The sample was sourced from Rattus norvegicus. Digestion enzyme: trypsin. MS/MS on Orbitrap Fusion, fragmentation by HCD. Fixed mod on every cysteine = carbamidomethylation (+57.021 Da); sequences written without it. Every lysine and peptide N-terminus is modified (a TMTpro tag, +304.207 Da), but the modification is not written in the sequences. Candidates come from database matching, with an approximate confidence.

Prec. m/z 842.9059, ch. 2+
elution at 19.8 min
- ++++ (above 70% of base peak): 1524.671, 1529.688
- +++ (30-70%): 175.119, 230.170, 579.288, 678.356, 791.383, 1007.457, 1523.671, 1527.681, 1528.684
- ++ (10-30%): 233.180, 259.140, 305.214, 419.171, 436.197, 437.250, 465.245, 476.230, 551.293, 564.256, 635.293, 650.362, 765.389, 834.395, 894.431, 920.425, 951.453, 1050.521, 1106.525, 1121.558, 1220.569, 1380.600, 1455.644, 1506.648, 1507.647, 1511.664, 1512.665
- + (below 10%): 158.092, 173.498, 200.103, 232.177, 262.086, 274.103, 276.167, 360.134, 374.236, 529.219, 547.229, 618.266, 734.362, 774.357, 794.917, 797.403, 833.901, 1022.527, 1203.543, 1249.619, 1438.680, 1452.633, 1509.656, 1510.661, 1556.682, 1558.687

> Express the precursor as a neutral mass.
1683.797 Da, i.e. (m/z − 1.00728) × 2.

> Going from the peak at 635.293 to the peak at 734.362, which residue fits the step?
For a gap of 99.069, the match is valine (V), with residue mass 99.068.

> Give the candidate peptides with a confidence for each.
1. CNVSEGVAQCTR: 99%

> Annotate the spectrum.
* 158.092 = y1-NH3
* 175.119 = y1
* 200.103 = internal AQ
* 259.140 = y2-NH3
* 262.086 = internal CT
* 274.103 = internal SEG
* 276.167 = y2
* 305.214 = intact tag
* 360.134 = internal AQC
* 419.171 = y3-NH3
* 436.197 = y3
* 437.250 = a1
* 465.245 = b1
* 547.229 = y4-NH3
* 551.293 = a2
* 564.256 = y4
* 579.288 = b2
* 618.266 = y5-NH3
* 635.293 = y5
* 650.362 = a3
* 678.356 = b3
* 734.362 = y6
* 765.389 = b4
* 774.357 = y7-NH3
* 791.383 = y7
* 833.901 = p-H2O 2+
* 834.395 = p-NH3 2+
* 894.431 = b5
* 920.425 = y8
* 951.453 = b6
* 1007.457 = y9
* 1022.527 = a7
* 1050.521 = b7
* 1106.525 = y10
* 1121.558 = b8
* 1203.543 = y11-NH3
* 1220.569 = y11
* 1249.619 = b9

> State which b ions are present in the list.
b1, b2, b3, b4, b5, b6, b7, b8 and b9.

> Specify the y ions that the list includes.
y1, y2, y3, y4, y5, y6, y7, y8, y9, y10 and y11.

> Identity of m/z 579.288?
The ion b2 gives the peak at m/z 579.288; it corresponds to the first 2 residues (CN), charge 1+.